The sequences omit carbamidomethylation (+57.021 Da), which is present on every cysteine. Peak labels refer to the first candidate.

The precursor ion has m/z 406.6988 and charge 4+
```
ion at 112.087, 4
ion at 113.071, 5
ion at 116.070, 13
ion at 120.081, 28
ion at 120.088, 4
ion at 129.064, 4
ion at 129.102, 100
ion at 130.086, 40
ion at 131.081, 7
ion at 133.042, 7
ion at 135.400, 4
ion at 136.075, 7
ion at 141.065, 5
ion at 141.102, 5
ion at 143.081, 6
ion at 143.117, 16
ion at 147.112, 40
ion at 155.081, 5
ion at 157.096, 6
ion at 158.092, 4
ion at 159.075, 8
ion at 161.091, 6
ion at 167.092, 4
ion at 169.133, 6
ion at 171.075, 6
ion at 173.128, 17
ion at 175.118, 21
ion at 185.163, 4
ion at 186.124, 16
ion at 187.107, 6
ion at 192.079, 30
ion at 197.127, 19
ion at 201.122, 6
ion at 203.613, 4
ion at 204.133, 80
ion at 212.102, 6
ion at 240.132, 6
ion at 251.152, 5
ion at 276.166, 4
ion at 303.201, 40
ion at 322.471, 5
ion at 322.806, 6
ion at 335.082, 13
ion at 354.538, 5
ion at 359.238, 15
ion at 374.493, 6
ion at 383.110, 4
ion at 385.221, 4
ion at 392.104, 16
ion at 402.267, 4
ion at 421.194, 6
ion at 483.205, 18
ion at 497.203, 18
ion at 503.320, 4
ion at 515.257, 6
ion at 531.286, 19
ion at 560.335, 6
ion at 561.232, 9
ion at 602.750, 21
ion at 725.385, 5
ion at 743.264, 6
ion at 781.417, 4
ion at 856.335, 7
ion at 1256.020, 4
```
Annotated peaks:
- y1+, 147.112
- y2+, 204.133
- y3+, 303.201
- y4+, 402.267
- y5+, 503.320
- y6+, 560.335
- b2+, 335.082
- b3+, 392.104
- b6+, 743.264
- b7+, 856.335
- b8++, 497.203
- b10++, 561.232
- b10+++, 374.493
- y1-H2O+, 129.102
- y1-NH3+, 130.086
- y2-H2O+, 186.124
- y2-NH3+, 187.107
- b11-H2O++, 602.750
- Imm-C(cam), 133.042
Match: [+43.0058]-MCGVDHIHAGTVVGK
Conf.: strong, 90%
PTMs: carbamylation on the N-terminus | Calculated mass: 1622.7657 Da | Matched intensity: 54%

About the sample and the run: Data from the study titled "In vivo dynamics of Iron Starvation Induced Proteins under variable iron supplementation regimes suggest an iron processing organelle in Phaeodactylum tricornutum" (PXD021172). The origin of the sample is Phaeodactylum tricornutum. Conditions of this sample: material: cells. The digestion used trypsin. The spectra were recorded on Q Exactive Plus.